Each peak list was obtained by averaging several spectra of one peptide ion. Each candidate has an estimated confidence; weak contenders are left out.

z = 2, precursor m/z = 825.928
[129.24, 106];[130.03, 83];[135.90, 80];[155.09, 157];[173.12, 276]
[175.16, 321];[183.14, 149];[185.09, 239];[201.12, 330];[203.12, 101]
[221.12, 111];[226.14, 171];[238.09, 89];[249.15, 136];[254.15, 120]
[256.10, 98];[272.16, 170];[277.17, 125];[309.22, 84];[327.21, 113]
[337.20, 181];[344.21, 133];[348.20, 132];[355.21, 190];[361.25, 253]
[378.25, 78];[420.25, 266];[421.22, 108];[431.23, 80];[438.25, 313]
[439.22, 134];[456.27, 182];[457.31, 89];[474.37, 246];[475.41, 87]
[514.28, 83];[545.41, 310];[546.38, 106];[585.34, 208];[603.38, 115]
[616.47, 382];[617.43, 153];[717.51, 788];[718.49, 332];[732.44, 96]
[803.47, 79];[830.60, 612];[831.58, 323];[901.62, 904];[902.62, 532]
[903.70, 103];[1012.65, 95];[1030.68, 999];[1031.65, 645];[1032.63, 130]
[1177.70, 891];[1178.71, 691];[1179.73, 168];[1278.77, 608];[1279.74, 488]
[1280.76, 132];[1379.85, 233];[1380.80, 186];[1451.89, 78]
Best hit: EAATTFEALTAALWR
Conf.: high, 99%
Alternatives: none
Bond coverage: 12 of 14
Peak assignments:
[129.24, 106] (?);[130.03, 83] (?);[135.90, 80] (?);[155.09, 157] (?);[173.12, 276] (a2)
[175.16, 321] (y1);[183.14, 149] (b2-H2O);[185.09, 239] (?);[201.12, 330] (b2);[203.12, 101] (?)
[221.12, 111] (?);[226.14, 171] (?);[238.09, 89] (?);[249.15, 136] (?);[254.15, 120] (b3-H2O)
[256.10, 98] (?);[272.16, 170] (b3);[277.17, 125] (?);[309.22, 84] (?);[327.21, 113] (?)
[337.20, 181] (?);[344.21, 133] (y2-NH3);[348.20, 132] (?);[355.21, 190] (b4-H2O);[361.25, 253] (y2)
[378.25, 78] (?);[420.25, 266] (?);[421.22, 108] (?);[431.23, 80] (?);[438.25, 313] (?)
[439.22, 134] (?);[456.27, 182] (b5-H2O);[457.31, 89] (?);[474.37, 246] (y3 or b5);[475.41, 87] (?)
[514.28, 83] (?);[545.41, 310] (y4);[546.38, 106] (y4 iso1);[585.34, 208] (?);[603.38, 115] (b6-H2O)
[616.47, 382] (y5);[617.43, 153] (y5 iso1);[717.51, 788] (y6);[718.49, 332] (y6 iso1);[732.44, 96] (b7-H2O)
[803.47, 79] (b8-H2O);[830.60, 612] (y7);[831.58, 323] (y7 iso1);[901.62, 904] (y8);[902.62, 532] (y8 iso1)
[903.70, 103] (?);[1012.65, 95] (y9-H2O);[1030.68, 999] (y9);[1031.65, 645] (y9 iso1);[1032.63, 130] (?)
[1177.70, 891] (y10);[1178.71, 691] (y10 iso1);[1179.73, 168] (?);[1278.77, 608] (y11);[1279.74, 488] (y11 iso1)
[1280.76, 132] (?);[1379.85, 233] (y12);[1380.80, 186] (y12 iso1);[1451.89, 78] (?)

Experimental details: The sample analysed here came from Zea mays. Fragmented using HCD. Fragment masses are of low resolution, good to about 0.5 m/z.